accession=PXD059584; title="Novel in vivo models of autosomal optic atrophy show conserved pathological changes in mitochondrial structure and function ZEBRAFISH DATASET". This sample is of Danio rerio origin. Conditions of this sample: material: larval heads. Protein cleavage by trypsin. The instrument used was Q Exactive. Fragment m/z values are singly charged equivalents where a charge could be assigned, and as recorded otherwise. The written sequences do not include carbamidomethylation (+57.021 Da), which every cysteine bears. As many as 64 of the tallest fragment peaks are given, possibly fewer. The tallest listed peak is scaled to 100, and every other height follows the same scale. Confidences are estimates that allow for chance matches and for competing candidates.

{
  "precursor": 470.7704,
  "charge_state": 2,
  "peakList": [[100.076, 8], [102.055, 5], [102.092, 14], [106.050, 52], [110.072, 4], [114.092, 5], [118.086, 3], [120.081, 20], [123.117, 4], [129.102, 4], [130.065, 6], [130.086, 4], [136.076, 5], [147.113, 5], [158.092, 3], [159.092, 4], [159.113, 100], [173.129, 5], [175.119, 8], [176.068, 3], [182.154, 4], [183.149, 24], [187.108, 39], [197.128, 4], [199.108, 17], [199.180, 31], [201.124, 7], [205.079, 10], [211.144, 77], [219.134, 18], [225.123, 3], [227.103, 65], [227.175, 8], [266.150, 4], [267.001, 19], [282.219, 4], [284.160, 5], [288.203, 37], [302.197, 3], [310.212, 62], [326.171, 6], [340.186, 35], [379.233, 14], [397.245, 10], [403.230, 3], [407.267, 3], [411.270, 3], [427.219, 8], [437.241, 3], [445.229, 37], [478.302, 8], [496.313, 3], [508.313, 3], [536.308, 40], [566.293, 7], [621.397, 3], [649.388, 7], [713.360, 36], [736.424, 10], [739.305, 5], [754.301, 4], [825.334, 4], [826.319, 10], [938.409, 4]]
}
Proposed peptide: SVPLVPELS (high, 99%)
Mods: none
Formula: C43H73N9O14
Calculated mass: 939.5277 Da
Explained intensity: 49%
Cleavages seen: 6 of 8
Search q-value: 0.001
Observed mass: 939.526 Da
Specificity: one end was not made by the enzyme
Stretches of unproven order: S1-V2, P6-E7
Interpreted peaks:
| m/z | ion |
|---|---|
| 102.055 | imm E |
| 106.050 | y1 |
| 159.113 | a2 |
| 187.108 | b2 |
| 201.124 | y2-H2O |
| 219.134 | y2 |
| 266.150 | b3-H2O |
| 284.160 | b3 |
| 310.212 | internal VPL |
| 326.171 | internal VPE |
| 340.186 | internal PEL |
| 379.233 | b4-H2O |
| 397.245 | b4 |
| 407.267 | internal PLVP |
| 427.219 | y4-H2O |
| 445.229 | y4 |
| 478.302 | b5-H2O |
| 496.313 | b5 |
| 536.308 | internal PLVPE |
| 649.388 | internal PLVPEL |
| 736.424 | y7-H2O |